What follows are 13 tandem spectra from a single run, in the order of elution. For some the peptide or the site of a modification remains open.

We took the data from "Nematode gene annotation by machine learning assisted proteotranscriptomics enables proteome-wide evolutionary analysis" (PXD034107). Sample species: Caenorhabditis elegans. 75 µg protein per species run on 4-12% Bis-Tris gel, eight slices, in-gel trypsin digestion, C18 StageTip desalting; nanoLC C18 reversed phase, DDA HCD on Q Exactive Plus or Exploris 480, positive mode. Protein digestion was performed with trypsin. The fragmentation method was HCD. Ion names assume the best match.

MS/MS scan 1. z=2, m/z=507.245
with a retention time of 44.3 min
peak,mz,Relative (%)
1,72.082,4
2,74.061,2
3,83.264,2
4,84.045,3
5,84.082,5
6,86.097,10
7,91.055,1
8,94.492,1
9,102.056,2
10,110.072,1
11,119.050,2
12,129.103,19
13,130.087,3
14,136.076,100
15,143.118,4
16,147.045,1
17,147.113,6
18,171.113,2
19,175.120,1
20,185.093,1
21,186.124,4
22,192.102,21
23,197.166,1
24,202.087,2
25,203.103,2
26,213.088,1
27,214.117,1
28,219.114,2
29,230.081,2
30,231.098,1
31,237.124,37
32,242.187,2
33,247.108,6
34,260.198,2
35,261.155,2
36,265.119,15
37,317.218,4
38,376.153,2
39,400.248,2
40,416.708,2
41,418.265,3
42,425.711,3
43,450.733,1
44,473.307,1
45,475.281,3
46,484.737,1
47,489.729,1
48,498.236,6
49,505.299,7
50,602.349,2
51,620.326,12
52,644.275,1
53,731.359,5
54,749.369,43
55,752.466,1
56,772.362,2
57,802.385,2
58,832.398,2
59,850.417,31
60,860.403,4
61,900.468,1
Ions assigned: {"136.08": "imm(Y)", "749.37": "y7", "237.12": "a2", "850.42": "y8", "129.10": "y1-H2O", "265.12": "b2", "620.33": "y6", "86.10": "imm(L/I)", "505.30": "y5", "247.11": "b2-H2O", "147.11": "y1", "498.24": "precursor-H2O++", "731.36": "y7-H2O", "84.08": "imm(K-NH3)", "143.12": "internal GL-CO", "317.22": "y3", "84.05": "imm(E-H2O)", "418.27": "y4", "130.09": "y1-NH3", "425.71": "y8++", "171.11": "internal GL", "102.06": "imm(E)", "242.19": "y2-H2O", "376.15": "b3-H2O", "260.20": "y2", "203.10": "internal TE-CO", "416.71": "y8-H2O++", "74.06": "imm(T)", "213.09": "internal TE-H2O", "231.10": "internal TE"}
Rank 1: YTEDSTGLK, 99%
Explained intensity: 82%; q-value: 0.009; Termini: one end was not made by the enzyme

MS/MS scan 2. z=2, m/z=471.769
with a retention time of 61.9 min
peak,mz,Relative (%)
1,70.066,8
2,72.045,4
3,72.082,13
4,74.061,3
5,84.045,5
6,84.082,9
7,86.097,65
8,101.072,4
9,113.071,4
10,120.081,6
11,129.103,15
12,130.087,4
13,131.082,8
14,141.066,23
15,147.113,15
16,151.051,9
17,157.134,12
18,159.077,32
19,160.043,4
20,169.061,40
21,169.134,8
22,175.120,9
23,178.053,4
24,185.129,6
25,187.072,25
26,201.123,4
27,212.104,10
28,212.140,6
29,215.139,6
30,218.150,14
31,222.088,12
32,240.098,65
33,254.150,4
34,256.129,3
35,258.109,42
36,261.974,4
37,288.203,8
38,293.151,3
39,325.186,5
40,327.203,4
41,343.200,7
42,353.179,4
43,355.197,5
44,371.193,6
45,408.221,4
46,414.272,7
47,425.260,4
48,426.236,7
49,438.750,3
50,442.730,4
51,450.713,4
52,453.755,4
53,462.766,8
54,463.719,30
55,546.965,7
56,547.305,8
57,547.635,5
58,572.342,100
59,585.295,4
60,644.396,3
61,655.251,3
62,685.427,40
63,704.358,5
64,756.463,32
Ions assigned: {"572.34": "y6", "86.10": "imm(L/I)", "240.10": "b3-H2O", "258.11": "b3", "685.43": "y7", "169.06": "b2-H2O", "159.08": "a2", "756.46": "y8", "187.07": "b2", "129.10": "y1-H2O", "147.11": "y1", "218.15": "y2", "72.08": "imm(V)", "157.13": "internal AI-CO", "84.08": "imm(K-NH3)", "462.77": "precursor-H2O++", "70.07": "imm(P)", "414.27": "y4", "343.20": "a4", "185.13": "internal AI", "371.19": "b4", "215.14": "internal IT", "325.19": "internal GPVA", "355.20": "internal TGPV", "130.09": "y1-NH3", "72.05": "a1", "201.12": "y2-NH3", "353.18": "b4-H2O", "254.15": "internal GPV", "74.06": "imm(T)", "256.13": "internal TGP"}
Rank 1: [+42.0106]-GSAITGPVAK, 85%
Explained intensity: 73%; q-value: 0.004

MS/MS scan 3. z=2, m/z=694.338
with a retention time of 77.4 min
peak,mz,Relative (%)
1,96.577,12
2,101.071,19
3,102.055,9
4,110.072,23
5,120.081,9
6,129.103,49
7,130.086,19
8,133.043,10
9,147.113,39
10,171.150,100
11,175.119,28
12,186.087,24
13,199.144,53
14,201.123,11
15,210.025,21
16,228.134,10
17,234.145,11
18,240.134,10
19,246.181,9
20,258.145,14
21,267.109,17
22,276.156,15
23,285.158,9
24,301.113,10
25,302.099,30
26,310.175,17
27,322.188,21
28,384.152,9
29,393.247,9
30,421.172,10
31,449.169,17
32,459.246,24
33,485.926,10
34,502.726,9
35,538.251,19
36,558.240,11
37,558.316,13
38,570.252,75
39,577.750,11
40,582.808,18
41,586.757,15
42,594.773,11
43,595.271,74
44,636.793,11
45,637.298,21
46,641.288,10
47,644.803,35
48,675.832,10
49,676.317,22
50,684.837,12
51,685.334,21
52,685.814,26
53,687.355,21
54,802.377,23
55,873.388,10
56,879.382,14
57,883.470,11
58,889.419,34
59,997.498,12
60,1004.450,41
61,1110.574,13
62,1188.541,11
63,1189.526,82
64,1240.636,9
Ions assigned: {"171.15": "a2", "1189.53": "y10", "595.27": "y10++", "199.14": "b2", "1004.45": "y8", "644.80": "y11++", "889.42": "y7", "175.12": "y1", "459.25": "y3", "186.09": "internal GQ", "110.07": "imm(H)", "685.33": "precursor-H2O++", "687.36": "y5", "322.19": "y2", "101.07": "imm(Q)", "586.76": "y10-NH3++", "558.32": "y4", "558.24": "y9-NH3++", "301.11": "internal GQD", "102.06": "imm(E)", "285.16": "internal VGQ", "502.73": "y8++", "120.08": "imm(F)"}
Rank 1: VVGQDSN[+0.9840]EVHFR, 99%
Explained intensity: 50%; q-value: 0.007

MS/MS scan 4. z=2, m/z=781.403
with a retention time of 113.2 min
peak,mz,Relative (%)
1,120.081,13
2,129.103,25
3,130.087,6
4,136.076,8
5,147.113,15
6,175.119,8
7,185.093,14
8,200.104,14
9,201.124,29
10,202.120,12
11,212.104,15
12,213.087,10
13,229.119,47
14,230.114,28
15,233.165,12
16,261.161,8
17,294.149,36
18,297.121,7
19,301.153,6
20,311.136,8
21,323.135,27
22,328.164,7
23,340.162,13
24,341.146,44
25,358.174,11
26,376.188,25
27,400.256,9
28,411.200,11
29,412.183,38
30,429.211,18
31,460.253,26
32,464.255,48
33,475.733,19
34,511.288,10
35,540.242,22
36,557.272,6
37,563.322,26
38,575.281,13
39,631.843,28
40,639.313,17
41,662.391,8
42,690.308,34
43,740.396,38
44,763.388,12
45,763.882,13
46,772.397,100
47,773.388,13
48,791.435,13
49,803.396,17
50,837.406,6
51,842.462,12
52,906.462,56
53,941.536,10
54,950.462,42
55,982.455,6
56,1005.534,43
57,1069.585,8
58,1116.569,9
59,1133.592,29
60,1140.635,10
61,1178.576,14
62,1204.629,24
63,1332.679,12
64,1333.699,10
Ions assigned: {"772.40": "precursor-H2O++", "906.46": "y8", "464.26": "y4", "229.12": "internal EV", "341.15": "b3-NH3", "1005.53": "y9", "412.18": "b4-NH3", "294.15": "y2", "1133.59": "y10", "201.12": "internal EV-CO", "230.11": "b2", "563.32": "y5", "129.10": "y1-H2O", "1204.63": "y11", "540.24": "b5-NH3", "429.21": "b4", "639.31": "b6-NH3", "212.10": "b2-H2O", "147.11": "y1", "200.10": "internal QA", "791.44": "y7", "340.16": "b3-H2O", "202.12": "a2", "842.46": "y8-CH4SO", "1332.68": "y12", "358.17": "b3", "411.20": "b4-H2O", "941.54": "y9-CH4SO", "213.09": "b2-NH3", "1140.64": "y11-CH4SO", "1116.57": "y10-NH3", "400.26": "y4-CH4SO", "662.39": "y6", "1069.59": "y10-CH4SO", "328.16": "internal QAQ", "557.27": "b5", "130.09": "y1-NH3", "301.15": "internal TQA", "982.46": "b9-NH3"}
Rank 1: QTQAQVDEVVGIM[+15.9949]K, 99%
Explained intensity: 67%; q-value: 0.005; Termini: one end was not made by the enzyme

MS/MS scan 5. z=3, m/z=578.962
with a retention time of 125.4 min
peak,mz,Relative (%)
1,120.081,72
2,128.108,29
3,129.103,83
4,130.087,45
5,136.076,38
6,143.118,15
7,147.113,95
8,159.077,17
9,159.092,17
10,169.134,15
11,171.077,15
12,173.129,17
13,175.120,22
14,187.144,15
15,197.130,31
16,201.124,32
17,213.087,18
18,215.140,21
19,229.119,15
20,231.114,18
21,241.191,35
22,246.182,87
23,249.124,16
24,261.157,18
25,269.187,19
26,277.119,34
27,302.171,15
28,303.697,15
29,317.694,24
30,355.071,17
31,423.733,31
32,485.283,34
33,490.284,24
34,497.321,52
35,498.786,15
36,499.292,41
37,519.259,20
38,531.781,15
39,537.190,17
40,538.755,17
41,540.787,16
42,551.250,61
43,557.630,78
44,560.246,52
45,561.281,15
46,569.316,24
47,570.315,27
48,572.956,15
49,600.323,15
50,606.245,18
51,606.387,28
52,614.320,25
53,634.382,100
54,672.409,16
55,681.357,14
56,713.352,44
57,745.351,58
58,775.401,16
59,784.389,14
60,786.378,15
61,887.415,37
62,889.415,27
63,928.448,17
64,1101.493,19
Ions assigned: {"634.38": "b5", "147.11": "y1", "246.18": "y2", "129.10": "y1-H2O", "120.08": "imm(F)", "551.25": "y9++", "745.35": "b12++", "497.32": "b4", "130.09": "y1-NH3", "136.08": "imm(Y)", "423.73": "b7++", "606.39": "a5", "889.42": "y7", "317.69": "b5++", "1101.49": "y9", "572.96": "precursor-H2O+++", "786.38": "b13-NH3++"}
Rank 1: RLVQHPN[+0.9840]SYFMDVK, 80%

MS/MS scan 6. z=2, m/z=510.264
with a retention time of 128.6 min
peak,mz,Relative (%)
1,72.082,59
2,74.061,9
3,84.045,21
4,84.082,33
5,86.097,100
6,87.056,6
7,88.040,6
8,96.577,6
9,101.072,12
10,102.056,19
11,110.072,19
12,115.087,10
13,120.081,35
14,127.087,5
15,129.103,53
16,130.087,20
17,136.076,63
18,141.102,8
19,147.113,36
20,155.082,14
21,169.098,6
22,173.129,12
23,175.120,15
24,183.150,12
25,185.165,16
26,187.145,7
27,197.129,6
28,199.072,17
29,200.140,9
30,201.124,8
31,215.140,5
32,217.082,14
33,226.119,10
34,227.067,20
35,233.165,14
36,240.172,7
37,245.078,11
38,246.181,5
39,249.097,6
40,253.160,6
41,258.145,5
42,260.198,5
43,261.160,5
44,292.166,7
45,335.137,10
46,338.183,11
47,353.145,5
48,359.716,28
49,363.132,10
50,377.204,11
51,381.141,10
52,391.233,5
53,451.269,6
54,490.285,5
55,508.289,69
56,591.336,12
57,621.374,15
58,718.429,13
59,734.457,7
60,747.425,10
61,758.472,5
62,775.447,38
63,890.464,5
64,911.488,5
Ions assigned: {"86.10": "imm(L/I)", "508.29": "y4", "136.08": "imm(Y)", "775.45": "y7", "359.72": "y6++", "227.07": "b2-H2O", "102.06": "a1", "175.12": "y1", "621.37": "y5", "155.08": "internal GP", "217.08": "a2", "718.43": "y6", "245.08": "b2", "338.18": "y2", "381.14": "b4-H2O", "88.04": "imm(D)", "451.27": "y3", "127.09": "internal GP-CO"}
Rank 1: [+42.0106]-SDGPIGLYR, 80%

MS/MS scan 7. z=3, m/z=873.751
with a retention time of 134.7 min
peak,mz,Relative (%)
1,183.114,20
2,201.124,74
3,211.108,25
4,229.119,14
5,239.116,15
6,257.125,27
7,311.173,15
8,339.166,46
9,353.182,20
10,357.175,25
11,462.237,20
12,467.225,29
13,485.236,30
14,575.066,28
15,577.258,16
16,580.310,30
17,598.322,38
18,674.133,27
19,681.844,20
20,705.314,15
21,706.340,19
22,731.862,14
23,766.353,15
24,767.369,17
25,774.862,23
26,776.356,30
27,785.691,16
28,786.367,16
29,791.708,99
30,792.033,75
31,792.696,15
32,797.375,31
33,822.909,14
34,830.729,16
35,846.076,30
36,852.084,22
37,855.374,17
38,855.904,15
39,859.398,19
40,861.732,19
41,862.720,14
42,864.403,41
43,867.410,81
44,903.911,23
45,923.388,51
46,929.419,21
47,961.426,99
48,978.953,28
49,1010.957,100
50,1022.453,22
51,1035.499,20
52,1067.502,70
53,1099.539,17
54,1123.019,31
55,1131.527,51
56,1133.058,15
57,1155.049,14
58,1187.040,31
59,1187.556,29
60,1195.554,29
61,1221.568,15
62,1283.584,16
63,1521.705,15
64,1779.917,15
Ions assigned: {"1010.96": "y17++", "961.43": "y16++", "867.41": "precursor-H2O+++", "201.12": "a2", "1067.50": "y18++", "923.39": "y8", "1131.53": "y19++", "339.17": "b3-H2O", "598.32": "b5", "1187.04": "y20-NH3++", "1123.02": "y19-NH3++", "797.38": "y20+++", "776.36": "y7", "485.24": "b4", "580.31": "b5-H2O", "1195.55": "y20++", "467.23": "b4-H2O", "978.95": "y17-CH4SO++", "257.13": "internal QQ", "357.18": "b3", "211.11": "b2-H2O", "903.91": "y15++", "774.86": "y13++", "1022.45": "y9", "852.08": "precursor-CH4SO+++", "929.42": "y16-CH4SO++", "462.24": "y4", "1035.50": "y18-CH4SO++", "859.40": "y8-CH4SO", "706.34": "y12++", "577.26": "y5", "1283.58": "y11", "705.31": "y6", "766.35": "y13-NH3++", "229.12": "b2"}
Rank 1: EVQQLVDEEHKNFVM[+15.9949]AQDTADR with an M+1 precursor, 99%
Explained intensity: 64%; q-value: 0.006

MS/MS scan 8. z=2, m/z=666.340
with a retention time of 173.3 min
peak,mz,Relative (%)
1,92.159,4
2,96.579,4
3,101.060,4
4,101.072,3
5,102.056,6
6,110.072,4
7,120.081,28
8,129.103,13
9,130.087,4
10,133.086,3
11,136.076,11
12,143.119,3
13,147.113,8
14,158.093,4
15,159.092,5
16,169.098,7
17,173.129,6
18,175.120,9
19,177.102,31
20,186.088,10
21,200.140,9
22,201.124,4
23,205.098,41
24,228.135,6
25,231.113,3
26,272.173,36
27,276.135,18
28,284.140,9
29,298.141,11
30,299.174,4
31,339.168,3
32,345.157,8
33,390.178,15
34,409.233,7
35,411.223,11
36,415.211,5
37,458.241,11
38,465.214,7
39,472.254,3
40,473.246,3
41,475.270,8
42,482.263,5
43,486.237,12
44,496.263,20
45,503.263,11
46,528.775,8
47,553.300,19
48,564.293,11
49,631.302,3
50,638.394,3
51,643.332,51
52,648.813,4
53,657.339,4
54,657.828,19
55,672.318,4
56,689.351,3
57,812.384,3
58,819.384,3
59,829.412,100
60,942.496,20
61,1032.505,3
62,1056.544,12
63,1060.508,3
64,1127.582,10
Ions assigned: {"829.41": "y6", "643.33": "y5", "272.17": "y2", "120.08": "imm(F)", "496.26": "y4", "942.50": "y7", "657.83": "precursor-NH3++", "276.14": "b2", "390.18": "b3", "1056.54": "y8", "486.24": "b4-NH3", "503.26": "b4", "175.12": "y1", "200.14": "internal NL-CO", "475.27": "a4", "528.78": "y8++", "409.23": "y3", "228.14": "internal NL", "159.09": "imm(W)", "415.21": "y6++", "110.07": "imm(H)", "657.34": "precursor-H2O++", "158.09": "y1-NH3", "672.32": "b5-NH3", "1032.51": "a8", "1060.51": "b8", "819.38": "b6-NH3", "812.38": "y6-NH3", "689.35": "b5", "101.07": "imm(Q)"}
Rank 1: FQNLWFSHPR, 99%
Explained intensity: 60%; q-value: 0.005; Termini: one end was not made by the enzyme

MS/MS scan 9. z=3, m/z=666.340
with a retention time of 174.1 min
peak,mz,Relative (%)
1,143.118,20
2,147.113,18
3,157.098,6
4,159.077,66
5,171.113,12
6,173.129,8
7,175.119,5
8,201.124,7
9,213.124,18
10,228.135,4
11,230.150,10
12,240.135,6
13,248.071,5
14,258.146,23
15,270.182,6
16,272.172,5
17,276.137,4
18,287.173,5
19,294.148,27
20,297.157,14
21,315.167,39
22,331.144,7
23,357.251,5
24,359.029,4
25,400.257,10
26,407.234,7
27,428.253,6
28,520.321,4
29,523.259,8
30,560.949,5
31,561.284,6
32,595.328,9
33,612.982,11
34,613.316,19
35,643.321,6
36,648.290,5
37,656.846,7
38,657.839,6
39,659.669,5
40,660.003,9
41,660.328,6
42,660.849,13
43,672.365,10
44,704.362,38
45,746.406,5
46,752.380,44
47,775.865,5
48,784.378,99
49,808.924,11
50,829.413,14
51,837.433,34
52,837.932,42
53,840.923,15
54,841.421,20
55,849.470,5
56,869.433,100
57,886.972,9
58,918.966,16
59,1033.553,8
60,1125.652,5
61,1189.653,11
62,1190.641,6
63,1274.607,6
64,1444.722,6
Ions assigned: {"869.43": "y15++", "784.38": "y13++", "159.08": "b2", "752.38": "y13-CH4SO++", "837.93": "y15-CH4SO++ isotope", "315.17": "b4", "704.36": "y12++", "837.43": "y15-CH4SO++", "294.15": "y2", "258.15": "b3", "841.42": "y14++ isotope", "143.12": "internal AV-CO", "613.32": "y16+++ isotope", "147.11": "y1", "918.97": "y16++", "840.92": "y14++", "297.16": "b4-H2O", "660.85": "y11++", "171.11": "internal AV", "1189.65": "y10", "612.98": "y16+++", "808.92": "y14-CH4SO++", "400.26": "a5", "672.37": "y12-CH4SO++", "230.15": "a3", "595.33": "y10++", "660.00": "precursor-H2O+++ isotope", "886.97": "y16-CH4SO++", "1033.55": "y8", "407.23": "y3", "331.14": "internal GIC[+57.0215]", "157.10": "internal VG", "428.25": "b5", "270.18": "internal VGI", "240.14": "b3-H2O", "659.67": "precursor-H2O+++", "287.17": "a4", "248.07": "internal C[+57.0215]S", "746.41": "y6", "775.87": "y13-NH3++", "1125.65": "y10-CH4SO", "228.14": "internal AVG", "520.32": "y4", "276.14": "y2-H2O"}
Rank 1: SAVGIC[+57.0215]SMGVMRPELIM[+15.9949]K with an M+2 precursor, 99%
Explained intensity: 86%

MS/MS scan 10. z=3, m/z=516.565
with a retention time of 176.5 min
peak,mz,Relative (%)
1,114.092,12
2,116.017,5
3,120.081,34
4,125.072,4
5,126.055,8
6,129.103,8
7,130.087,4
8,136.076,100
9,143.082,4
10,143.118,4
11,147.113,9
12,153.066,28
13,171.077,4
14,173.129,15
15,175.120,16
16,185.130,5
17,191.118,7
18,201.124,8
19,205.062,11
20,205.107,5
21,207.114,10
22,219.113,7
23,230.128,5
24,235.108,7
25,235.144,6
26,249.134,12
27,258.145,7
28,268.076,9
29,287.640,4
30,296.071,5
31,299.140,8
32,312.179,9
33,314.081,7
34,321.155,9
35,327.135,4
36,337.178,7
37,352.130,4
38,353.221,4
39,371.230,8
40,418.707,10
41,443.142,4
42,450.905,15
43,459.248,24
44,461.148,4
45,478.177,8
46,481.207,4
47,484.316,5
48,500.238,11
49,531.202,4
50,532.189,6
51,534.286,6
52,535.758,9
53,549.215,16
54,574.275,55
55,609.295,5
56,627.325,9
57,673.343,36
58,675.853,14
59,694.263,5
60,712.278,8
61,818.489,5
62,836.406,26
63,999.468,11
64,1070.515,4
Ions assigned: {"136.08": "imm(Y)", "574.28": "y4", "673.34": "y5", "120.08": "imm(F)", "836.41": "y6", "459.25": "y3", "175.12": "y1", "549.22": "b4", "500.24": "y7++", "999.47": "y7", "418.71": "y6++", "207.11": "internal AY-CO", "312.18": "y2", "535.76": "y8++", "299.14": "internal YY-CO", "478.18": "b3", "712.28": "b5", "337.18": "y5++", "314.08": "b2-NH3", "219.11": "internal FA", "235.11": "internal AY", "191.12": "internal FA-CO", "532.19": "b4-NH3", "230.13": "y3++", "609.30": "y9++", "694.26": "b5-H2O", "143.08": "a1", "327.14": "internal YY", "531.20": "b4-H2O", "287.64": "y4++", "1070.52": "y8", "461.15": "b3-NH3", "171.08": "b1"}
Rank 1: [+42.0106]-QC[+57.0215]FAYYVDFHR, 85%
Explained intensity: 66%; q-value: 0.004

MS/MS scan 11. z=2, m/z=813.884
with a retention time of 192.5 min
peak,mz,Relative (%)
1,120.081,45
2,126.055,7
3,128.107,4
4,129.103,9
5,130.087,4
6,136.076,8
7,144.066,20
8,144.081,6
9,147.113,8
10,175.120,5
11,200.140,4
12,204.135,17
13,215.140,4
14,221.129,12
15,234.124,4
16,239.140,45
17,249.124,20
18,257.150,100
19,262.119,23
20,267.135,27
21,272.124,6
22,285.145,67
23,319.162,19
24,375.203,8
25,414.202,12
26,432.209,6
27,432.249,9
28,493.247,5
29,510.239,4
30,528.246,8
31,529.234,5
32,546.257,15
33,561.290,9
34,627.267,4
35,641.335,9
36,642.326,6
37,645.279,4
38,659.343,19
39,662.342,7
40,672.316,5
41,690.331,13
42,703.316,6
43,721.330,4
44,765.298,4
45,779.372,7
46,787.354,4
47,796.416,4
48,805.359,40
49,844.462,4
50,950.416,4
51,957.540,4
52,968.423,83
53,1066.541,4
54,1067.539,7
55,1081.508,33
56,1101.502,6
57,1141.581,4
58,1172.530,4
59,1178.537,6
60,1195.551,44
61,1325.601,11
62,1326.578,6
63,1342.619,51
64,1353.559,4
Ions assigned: {"257.15": "a2", "968.42": "y8", "285.15": "b2", "1342.62": "y11", "120.08": "imm(F)", "1195.55": "y10", "805.36": "y7", "1081.51": "y9", "267.14": "b2-H2O", "262.12": "internal FN", "144.07": "a1", "319.16": "y3", "659.34": "b5", "204.14": "y2", "546.26": "b4", "690.33": "y6", "414.20": "b3-H2O", "1325.60": "y11-NH3", "432.25": "y4", "561.29": "y5", "129.10": "y1-H2O", "641.34": "b5-H2O", "528.25": "b4-H2O", "375.20": "internal IFN", "136.08": "imm(Y)", "147.11": "y1", "529.23": "b4-NH3", "672.32": "y6-H2O", "130.09": "y1-NH3", "787.35": "y7-H2O", "950.42": "y8-H2O", "234.12": "internal FN-CO"}
Rank 1: [+42.0106]-EIFNLYDEELDGK, 55%

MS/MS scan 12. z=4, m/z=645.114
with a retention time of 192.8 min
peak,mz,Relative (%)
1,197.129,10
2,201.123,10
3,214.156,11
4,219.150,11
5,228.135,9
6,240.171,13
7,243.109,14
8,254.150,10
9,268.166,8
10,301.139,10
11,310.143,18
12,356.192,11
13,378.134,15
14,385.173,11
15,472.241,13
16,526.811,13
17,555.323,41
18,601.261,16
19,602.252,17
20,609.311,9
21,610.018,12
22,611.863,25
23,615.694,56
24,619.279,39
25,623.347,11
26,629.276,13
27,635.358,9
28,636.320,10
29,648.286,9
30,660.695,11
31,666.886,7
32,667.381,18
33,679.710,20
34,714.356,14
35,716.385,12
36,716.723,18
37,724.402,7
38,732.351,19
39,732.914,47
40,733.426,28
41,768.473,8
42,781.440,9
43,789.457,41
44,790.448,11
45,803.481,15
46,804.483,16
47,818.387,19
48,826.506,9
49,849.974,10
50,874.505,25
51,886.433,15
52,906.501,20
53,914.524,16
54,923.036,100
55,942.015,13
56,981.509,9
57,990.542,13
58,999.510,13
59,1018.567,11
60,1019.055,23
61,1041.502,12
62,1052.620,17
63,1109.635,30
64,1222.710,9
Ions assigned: {"923.04": "y17++", "615.69": "y17+++", "732.91": "y13++", "555.32": "y10++", "789.46": "y14++", "619.28": "b5", "1109.64": "y10", "874.51": "y16++", "611.86": "y11++", "732.35": "b6", "667.38": "y12-NH3++", "602.25": "b5-NH3", "1052.62": "y9", "914.52": "y17-NH3++", "601.26": "b5-H2O", "378.13": "internal TEM[+15.9949]", "886.43": "b8", "243.11": "internal NQ", "714.36": "b6-H2O", "999.51": "b9", "472.24": "b4", "526.81": "y9++", "356.19": "internal LNQ", "214.16": "a2", "201.12": "internal SL", "228.14": "internal LN", "826.51": "y7", "1222.71": "y11", "981.51": "b9-H2O", "268.17": "internal LPG", "724.40": "y13-NH3++", "666.89": "y12-H2O++"}
Rank 1: QITEM[+15.9949]LPGILNQLGPESLTHLKK with an M+1 precursor, 99%
Explained intensity: 62%; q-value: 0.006

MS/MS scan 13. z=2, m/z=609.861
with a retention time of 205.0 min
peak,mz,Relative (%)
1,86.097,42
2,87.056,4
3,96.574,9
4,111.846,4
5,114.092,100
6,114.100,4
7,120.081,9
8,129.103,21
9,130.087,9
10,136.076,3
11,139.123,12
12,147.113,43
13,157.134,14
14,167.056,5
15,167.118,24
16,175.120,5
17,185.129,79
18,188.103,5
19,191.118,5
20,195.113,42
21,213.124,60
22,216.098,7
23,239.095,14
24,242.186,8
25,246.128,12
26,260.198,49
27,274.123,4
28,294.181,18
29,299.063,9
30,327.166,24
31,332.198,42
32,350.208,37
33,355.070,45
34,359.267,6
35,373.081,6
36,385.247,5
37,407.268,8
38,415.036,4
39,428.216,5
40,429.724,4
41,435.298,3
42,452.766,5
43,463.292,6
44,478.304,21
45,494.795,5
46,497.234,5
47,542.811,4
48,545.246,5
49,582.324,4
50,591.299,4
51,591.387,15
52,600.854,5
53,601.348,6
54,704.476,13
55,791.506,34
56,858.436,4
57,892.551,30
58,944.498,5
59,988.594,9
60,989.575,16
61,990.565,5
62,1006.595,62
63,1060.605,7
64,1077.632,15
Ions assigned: {"114.09": "a1", "185.13": "a2", "1006.60": "y9", "213.12": "b2", "147.11": "y1", "332.20": "internal ALF", "86.10": "imm(L/I)", "195.11": "b2-H2O", "791.51": "y7", "892.55": "y8", "327.17": "b3", "129.10": "y1-H2O", "478.30": "y4", "294.18": "y2", "989.58": "y9-NH3", "1077.63": "y10", "591.39": "y5", "704.48": "y6", "120.08": "imm(F)", "130.09": "y1-NH3", "988.59": "y9-H2O", "407.27": "y3", "216.10": "internal NT", "1060.61": "y10-NH3", "601.35": "precursor-NH3++", "600.85": "precursor-H2O++", "428.22": "b4", "494.80": "y9-H2O++", "385.25": "internal SLIA", "188.10": "internal NT-CO", "497.23": "b5-H2O", "87.06": "imm(N)"}
Rank 1: [+42.0106]-VANTSLIALFK, 75%